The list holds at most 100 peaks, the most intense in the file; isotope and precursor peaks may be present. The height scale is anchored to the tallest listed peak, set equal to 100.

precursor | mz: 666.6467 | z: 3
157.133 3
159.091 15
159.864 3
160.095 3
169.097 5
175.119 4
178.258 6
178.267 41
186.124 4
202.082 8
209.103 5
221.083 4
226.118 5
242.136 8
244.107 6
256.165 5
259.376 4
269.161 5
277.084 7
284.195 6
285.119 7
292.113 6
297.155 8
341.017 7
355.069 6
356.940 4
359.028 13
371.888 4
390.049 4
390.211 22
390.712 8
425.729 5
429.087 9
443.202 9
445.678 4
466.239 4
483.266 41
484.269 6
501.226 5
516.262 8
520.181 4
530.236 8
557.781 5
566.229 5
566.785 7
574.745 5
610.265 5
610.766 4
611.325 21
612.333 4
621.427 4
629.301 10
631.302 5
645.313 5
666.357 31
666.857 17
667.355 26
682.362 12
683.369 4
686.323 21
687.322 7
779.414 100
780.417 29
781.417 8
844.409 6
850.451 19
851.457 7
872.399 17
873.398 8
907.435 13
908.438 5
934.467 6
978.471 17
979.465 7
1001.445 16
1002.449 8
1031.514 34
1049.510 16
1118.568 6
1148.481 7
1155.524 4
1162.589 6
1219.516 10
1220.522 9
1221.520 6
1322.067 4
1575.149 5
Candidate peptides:
#1 HAAYSVGWEM[Oxidation]APAGAPGPGR (prob. 99%)
Mods: oxidation on M10
Mass error: -1.6 ppm
Matched intensity: 58%
Cleavages seen: 13 of 19
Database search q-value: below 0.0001
From protein: Immunoglobulin superfamily member 8 (IGSF8, A0A8I5N8E1)
Protein positions: 341-360
Order not fixed by the main ion series: H1-A2, A3-Y4, G14-A15, P16-G19
Fragment assignments: imm(W) (159.091) | imm(W) iso1 (160.095) | int(AP) (169.097) | y1 (175.119) | b2 (209.103) | int(PAG) (226.118) | y5(2+) (242.136) | int(GW) (244.107) | int(EM[Oxidation]) (277.084) | int(APAG) (297.155) | y9(2+) (390.211) | y9(2+) iso1 (390.712) | y10(2+) (425.729) | b4 (443.202) | y5-NH3 (466.239) | y5 (483.266) | y5 iso1 (484.269) | b9(2+) (501.226) | int(GWEM[Oxidation]) (520.181) | b5 (530.236) | b10(2+) (574.745) | b11(2+) (610.265) | b11(2+) iso1 (610.766) | y7 (611.325) | y7 iso1 (612.333) | b6 (629.301) | precursor-CH4SO(3+) (645.313) | y8 (682.362) | y8 iso1 (683.369) | b7 (686.323) | b7 iso1 (687.322) | y9 (779.414) | y9 iso1 (780.417) | y9 iso2 (781.417) | a8 (844.409) | y10 (850.451) | y10 iso1 (851.457) | b8 (872.399) | b8 iso1 (873.398) | b9 (1001.445) | b9 iso1 (1002.449) | b10 (1148.481) | b11-CH4SO (1155.524) | b11 (1219.516) | b11 iso1 (1220.522) | b11 iso2 (1221.520)

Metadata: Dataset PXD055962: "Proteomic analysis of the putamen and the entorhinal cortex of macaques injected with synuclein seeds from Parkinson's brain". Recorded for this sample: organism: Papio (baboon). Cleavage enzyme: trypsin. Tandem mass spectra were obtained on Orbitrap Fusion Lumos by means of HCD fragmentation.